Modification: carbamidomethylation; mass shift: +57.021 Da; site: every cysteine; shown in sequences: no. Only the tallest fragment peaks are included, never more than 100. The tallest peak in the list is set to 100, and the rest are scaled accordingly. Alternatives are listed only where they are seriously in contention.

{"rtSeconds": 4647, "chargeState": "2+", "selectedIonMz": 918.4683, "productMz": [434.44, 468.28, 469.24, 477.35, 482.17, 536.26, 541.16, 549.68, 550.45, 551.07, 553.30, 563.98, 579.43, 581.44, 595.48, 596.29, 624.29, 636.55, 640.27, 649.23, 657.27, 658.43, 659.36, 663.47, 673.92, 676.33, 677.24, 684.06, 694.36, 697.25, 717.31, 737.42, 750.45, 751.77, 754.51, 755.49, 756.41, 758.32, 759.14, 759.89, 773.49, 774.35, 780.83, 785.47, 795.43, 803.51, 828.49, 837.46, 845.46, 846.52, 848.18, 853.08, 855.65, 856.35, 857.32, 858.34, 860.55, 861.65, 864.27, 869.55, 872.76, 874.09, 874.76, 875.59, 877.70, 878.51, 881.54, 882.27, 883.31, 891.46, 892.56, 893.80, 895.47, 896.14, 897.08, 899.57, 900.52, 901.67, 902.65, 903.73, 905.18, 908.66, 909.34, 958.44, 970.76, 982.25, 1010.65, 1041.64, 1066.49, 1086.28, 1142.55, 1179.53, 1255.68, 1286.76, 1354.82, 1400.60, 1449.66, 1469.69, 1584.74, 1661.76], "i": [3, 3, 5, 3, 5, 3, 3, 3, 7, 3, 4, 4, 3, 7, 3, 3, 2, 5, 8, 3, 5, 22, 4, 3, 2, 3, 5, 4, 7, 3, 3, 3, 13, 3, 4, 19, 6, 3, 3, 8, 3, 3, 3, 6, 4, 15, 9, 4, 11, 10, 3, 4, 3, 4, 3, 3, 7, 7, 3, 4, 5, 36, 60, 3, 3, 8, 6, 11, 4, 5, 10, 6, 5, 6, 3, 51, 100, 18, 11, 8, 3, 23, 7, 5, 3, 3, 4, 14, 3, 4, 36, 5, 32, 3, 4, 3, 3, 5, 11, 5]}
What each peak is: 482.17: b4, 550.45: y4, 553.30: a5, 663.47: y5, 676.33: b6-H2O, 677.24: b6-NH3, 694.36: b6, 750.45: y6, 795.43: b7, 860.55: y7-H2O, 878.51: y7, 958.44: b8, 1041.64: y8, 1142.55: y9, 1255.68: y10, 1354.82: y11, 1449.66: b12, 1469.69: y12, 1584.74: y13, 1661.76: b14
Best match: NHDDVITYQSLYIVR, probability 99%
Modifications: none
Chemical formula: C82H126N22O26
Precursor error: +0.4 ppm
Matched intensity: 21%
Cleavages seen: 12 of 14
Protein: Protein transport protein SEC24 (SEC24, P40482)
Protein positions: 861-875
Observed mass: 1834.922 Da
Residues the ladder does not order: N1-H2, I13-V14

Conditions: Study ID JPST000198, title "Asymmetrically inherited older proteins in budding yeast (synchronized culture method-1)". Organism: Saccharomyces cerevisiae. Recorded for this sample: material: daughter cells; treatment: alpha-factor synchronization; time: one cell cycle after G1 release; fraction: fraction 8. The digestion used trypsin. Acquisition instrument: LTQ Orbitrap. Fragments were measured at unit resolution, so match them within 0.5 m/z.